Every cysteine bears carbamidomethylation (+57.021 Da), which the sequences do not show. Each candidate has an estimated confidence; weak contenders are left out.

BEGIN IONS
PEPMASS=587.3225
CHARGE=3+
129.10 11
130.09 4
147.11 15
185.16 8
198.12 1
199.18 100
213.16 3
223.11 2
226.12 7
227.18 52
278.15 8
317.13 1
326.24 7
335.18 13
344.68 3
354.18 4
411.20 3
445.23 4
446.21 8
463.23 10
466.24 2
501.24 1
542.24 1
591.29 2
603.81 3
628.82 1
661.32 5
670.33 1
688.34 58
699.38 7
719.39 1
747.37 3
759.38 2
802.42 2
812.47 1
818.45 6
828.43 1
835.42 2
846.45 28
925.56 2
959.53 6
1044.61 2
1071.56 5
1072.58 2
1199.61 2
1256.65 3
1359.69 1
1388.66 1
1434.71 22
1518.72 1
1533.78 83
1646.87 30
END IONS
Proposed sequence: ILVIDRNTFPQQGMK
Conf.: firm
Chemical formula: C78H130N22O22S; Calculated monoisotopic mass: 1758.9451 Da; Matched intensity: 85%; Cleavages seen: 12 of 14; Protein: Putative digeranylgeranylglycerophospholipid reductase (NVIE_012510, A0A060HFV5); Location: 35-49; Precursor neutral mass: 1758.946 Da; Residues whose order the peaks leave open: R6-T8
Peak labels: {"199.18": "a2", "1533.78": "y13", "688.34": "y6", "227.18": "b2", "1646.87": "y14", "1434.71": "y12", "147.11": "y1", "335.18": "y3", "129.10": "y1-H2O", "463.23": "y4", "185.16": "int LV-CO", "446.21": "y4-NH3", "278.15": "y2", "226.12": "int PQ", "326.24": "b3", "661.32": "y11^2", "445.23": "y4-H2O", "130.09": "y1-NH3", "354.18": "int PQQ", "213.16": "int LV", "411.20": "int PQQG", "344.68": "y6^2", "603.81": "y10^2", "591.29": "y5", "835.42": "y7", "198.12": "int PQ-CO", "542.24": "int PQQGM", "317.13": "int QGM"}

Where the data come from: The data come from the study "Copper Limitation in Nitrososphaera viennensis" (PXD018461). Sample from Nitrososphaera viennensis EN76. Conditions of this sample: strain: EN76; material: cells; treatment: copper limitation (TETA chelator); time: 13 days; extract: TRIzol protein extract. Peptides were produced with trypsin as the protease. Instrument = Q Exactive Plus. Multiply charged fragments may be listed at their singly charged m/z, since the data were charge-deconvoluted.